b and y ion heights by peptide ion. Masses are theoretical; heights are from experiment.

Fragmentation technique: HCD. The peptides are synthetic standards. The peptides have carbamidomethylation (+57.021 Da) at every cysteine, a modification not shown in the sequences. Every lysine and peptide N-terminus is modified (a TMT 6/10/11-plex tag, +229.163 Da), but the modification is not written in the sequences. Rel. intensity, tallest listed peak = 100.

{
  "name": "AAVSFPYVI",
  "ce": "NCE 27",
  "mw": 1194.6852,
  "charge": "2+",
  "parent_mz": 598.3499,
  "peak_list": [[132.10, 5.0, "y1"], [231.17, 23.0, "y2"], [471.31, 6.0, "b3"], [491.29, 14.0, "y4"], [558.34, 15.0, "b4"], [705.41, 100.0, "b5"], [965.53, 62.0, "b7"], [1064.60, 6.0, "b8"]]
}

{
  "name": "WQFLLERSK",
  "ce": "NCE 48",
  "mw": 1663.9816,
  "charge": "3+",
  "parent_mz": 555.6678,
  "peak_list": [[310.21, 16.0, "y3++"], [374.73, 2.0, "y4++"], [376.28, 29.0, "y1"], [416.25, 46.0, "b1"], [431.27, 3.0, "y5++"], [463.31, 51.0, "y2"], [487.81, 3.0, "y6++"], [544.31, 100.0, "b2"], [561.35, 5.0, "y7++"], [601.85, 2.0, "b7++"], [619.41, 3.0, "y3"], [625.38, 6.0, "y8++"], [691.38, 58.0, "b3"], [748.45, 3.0, "y4"], [804.46, 22.0, "b4"], [861.54, 5.0, "y5"], [917.54, 5.0, "b5"], [974.62, 4.0, "y6"], [1046.59, 4.0, "b6"], [1121.69, 5.0, "y7"], [1249.75, 3.0, "y8"]]
}

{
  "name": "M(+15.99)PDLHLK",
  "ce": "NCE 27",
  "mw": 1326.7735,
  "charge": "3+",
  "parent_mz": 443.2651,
  "peak_list": [[313.71, 52.0, "y3++"], [370.26, 100.0, "y4++"], [376.28, 50.0, "y1"], [377.21, 6.0, "b1"], [420.22, 33.0, "b5++"], [476.29, 5.0, "y6++"], [476.76, 4.0, "b6++"], [489.36, 82.0, "y2"], [589.29, 34.0, "b3"], [626.42, 5.0, "y3"], [702.37, 17.0, "b4"]]
}

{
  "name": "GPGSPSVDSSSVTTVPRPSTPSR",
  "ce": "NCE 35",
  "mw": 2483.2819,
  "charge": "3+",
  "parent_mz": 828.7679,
  "peak_list": [[175.12, 77.0, "y1"], [287.19, 43.0, "b1"], [359.20, 19.0, "y3"], [384.24, 4.0, "b2"], [441.27, 15.0, "b3"], [449.25, 14.0, "y8++"], [460.25, 7.0, "y4"], [498.78, 4.0, "y9++"], [528.30, 70.0, "b4"], [549.31, 5.0, "y10++"], [599.83, 9.0, "y11++"], [644.34, 47.0, "y6"], [649.36, 6.0, "y12++"], [692.88, 5.0, "y13++"], [712.38, 35.0, "b6"], [736.40, 5.0, "y14++"], [779.91, 100.0, "y15++"], [811.45, 27.0, "b7"], [837.43, 18.0, "y16++"], [886.96, 7.0, "y17++"], [897.49, 16.0, "y8"], [920.98, 7.0, "b17++"], [926.48, 56.0, "b8"], [930.48, 12.0, "y18++"], [979.00, 47.0, "y19++"], [1013.51, 16.0, "b9"], [1022.52, 11.0, "y20++"], [1051.03, 7.0, "y21++"], [1063.55, 8.0, "b20++"], [1099.56, 33.0, "y22++"], [1100.54, 25.0, "b10"], [1155.59, 32.0, "b22++"], [1187.57, 23.0, "b11"], [1198.65, 7.0, "y11"], [1286.64, 7.0, "b12"]]
}

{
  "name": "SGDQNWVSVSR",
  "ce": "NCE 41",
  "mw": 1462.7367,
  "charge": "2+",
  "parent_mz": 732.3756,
  "peak_list": [[175.12, 51.0, "y1"], [262.15, 14.0, "y2"], [317.20, 13.0, "b1"], [361.22, 7.0, "y3"], [374.22, 8.0, "b2"], [448.25, 18.0, "y4"], [488.25, 3.0, "y8++"], [489.25, 76.0, "b3"], [547.32, 10.0, "y5"], [617.31, 31.0, "b4"], [731.35, 100.0, "b5"], [733.40, 10.0, "y6"], [847.44, 7.0, "y7"], [917.43, 30.0, "b6"], [975.50, 43.0, "y8"], [1016.50, 8.0, "b7"], [1090.53, 3.0, "y9"], [1103.53, 6.0, "b8"], [1147.55, 8.0, "y10"]]
}

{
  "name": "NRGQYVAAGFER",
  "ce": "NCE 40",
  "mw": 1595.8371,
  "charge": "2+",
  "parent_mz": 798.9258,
  "peak_list": [[175.12, 100.0, "y1"], [304.16, 4.0, "y2"], [344.21, 11.0, "b1"], [451.23, 2.0, "y3"], [474.27, 12.0, "b6++"], [500.31, 6.0, "b2"], [508.25, 5.0, "y4"], [509.79, 17.0, "b7++"], [545.30, 9.0, "b8++"], [557.34, 4.0, "b3"], [573.81, 19.0, "b9++"], [579.29, 5.0, "y5"], [627.32, 2.0, "y11++"], [650.33, 8.0, "y6"], [685.39, 2.0, "b4"], [711.87, 5.0, "b11++"], [749.39, 6.0, "y7"], [848.46, 5.0, "b5"], [912.46, 6.0, "y8"], [947.53, 4.0, "b6"], [1018.56, 6.0, "b7"], [1040.52, 3.0, "y9"], [1097.54, 19.0, "y10"], [1146.62, 10.0, "b9"]]
}

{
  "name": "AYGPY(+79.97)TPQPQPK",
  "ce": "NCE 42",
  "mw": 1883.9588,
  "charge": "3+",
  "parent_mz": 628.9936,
  "peak_list": [[237.17, 2.0, "y2++"], [301.21, 13.0, "b1"], [349.72, 3.0, "y4++"], [376.28, 19.0, "y1"], [464.27, 18.0, "b2"], [473.33, 100.0, "y2"], [521.29, 35.0, "b3"], [601.39, 2.0, "y3"], [618.34, 2.0, "b4"], [698.44, 18.0, "y4"], [861.37, 9.0, "b5"], [962.42, 7.0, "b6"], [1187.53, 2.0, "b8"]]
}